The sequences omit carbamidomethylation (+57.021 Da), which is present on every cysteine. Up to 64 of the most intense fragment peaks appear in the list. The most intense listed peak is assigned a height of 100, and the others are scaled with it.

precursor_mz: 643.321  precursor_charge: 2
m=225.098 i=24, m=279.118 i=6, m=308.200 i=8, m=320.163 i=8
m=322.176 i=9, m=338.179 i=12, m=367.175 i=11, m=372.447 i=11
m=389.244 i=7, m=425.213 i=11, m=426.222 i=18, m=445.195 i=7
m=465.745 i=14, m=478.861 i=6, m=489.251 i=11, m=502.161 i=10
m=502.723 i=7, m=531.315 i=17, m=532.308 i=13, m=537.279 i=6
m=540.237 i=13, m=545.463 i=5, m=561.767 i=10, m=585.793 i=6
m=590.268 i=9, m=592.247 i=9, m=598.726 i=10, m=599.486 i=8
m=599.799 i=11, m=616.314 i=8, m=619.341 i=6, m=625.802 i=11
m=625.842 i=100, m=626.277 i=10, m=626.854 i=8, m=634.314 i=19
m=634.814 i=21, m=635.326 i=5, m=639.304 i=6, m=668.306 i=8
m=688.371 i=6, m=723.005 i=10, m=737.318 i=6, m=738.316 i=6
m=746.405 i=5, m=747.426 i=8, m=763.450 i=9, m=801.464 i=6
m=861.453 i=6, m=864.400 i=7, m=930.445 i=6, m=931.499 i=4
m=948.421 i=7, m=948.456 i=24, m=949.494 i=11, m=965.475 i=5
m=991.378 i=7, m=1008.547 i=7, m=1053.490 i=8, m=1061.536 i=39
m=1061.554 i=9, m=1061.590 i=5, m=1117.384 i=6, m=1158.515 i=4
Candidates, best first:
  SHISDQSPLSSK | 99%
Calculated monoisotopic mass: 1284.6310 Da; Backbone bonds with an ion: 8 of 11; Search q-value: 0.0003; Source protein: Lamina-associated polypeptide 2, isoform alpha (TMPO, P42166); Position in protein: 345-356; Species: Homo sapiens; Neutral mass: 1284.627 Da
Fragment annotation:
  225.098 b2
  338.179 b3
  425.213 b4
  531.315 y5
  540.237 b5
  561.767 b11-NH3 2+
  599.799 y11 2+
  634.314 parent-H2O 2+
  634.814 parent-NH3 2+
  668.306 b6
  737.318 b7-H2O
  738.316 b7-NH3
  746.405 y7
  930.445 y9-H2O
  948.456 y9
  965.475 b9
  1061.554 y10

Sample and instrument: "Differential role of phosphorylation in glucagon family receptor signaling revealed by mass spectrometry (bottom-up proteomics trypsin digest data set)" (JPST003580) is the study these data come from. Sample source (organism): Homo sapiens. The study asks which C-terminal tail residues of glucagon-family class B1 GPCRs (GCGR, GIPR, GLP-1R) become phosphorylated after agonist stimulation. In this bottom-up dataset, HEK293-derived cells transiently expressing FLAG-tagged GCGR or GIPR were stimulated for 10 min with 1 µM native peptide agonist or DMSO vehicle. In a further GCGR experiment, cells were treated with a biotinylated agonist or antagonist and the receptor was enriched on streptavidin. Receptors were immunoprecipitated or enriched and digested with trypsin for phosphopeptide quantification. Sample conditions: strain: FreeStyle 293-F; material: cells; treatment: vehicle (DMSO); time: 10 min. The proteins were cleaved with trypsin.